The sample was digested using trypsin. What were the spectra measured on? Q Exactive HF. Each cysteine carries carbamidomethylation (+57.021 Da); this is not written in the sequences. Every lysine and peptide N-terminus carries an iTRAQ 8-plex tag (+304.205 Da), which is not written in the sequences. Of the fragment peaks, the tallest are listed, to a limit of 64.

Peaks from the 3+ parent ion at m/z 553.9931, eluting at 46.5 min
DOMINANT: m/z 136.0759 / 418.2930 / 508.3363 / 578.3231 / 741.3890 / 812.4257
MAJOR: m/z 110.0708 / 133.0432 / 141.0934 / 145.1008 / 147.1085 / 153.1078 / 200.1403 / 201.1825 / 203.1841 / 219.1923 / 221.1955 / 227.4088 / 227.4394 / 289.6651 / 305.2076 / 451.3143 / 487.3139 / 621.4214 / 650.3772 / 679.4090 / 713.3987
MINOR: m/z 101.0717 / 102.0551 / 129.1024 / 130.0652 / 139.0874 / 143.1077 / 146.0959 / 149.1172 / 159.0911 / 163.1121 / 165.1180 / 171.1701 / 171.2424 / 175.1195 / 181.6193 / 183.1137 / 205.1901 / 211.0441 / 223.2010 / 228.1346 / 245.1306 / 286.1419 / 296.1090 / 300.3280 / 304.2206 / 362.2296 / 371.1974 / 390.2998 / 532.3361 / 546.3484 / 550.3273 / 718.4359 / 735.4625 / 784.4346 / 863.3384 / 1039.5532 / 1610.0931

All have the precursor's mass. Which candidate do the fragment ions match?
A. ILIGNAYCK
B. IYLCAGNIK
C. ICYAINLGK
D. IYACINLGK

ICYAINLGK, labeled C.

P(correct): 99%
Fragment assignments: immonium C(cam) 133.04, immonium Y 136.08, int(IN-28) 200.14, int(IN) 228.13, a1 390.30, b1 418.29, y1 451.31, y2 508.34, a2 550.33, b2 578.32, y3 621.42, a3 713.40, y4-17 718.44, y4 735.46, b3 741.39, b4 812.43, b6 1039.55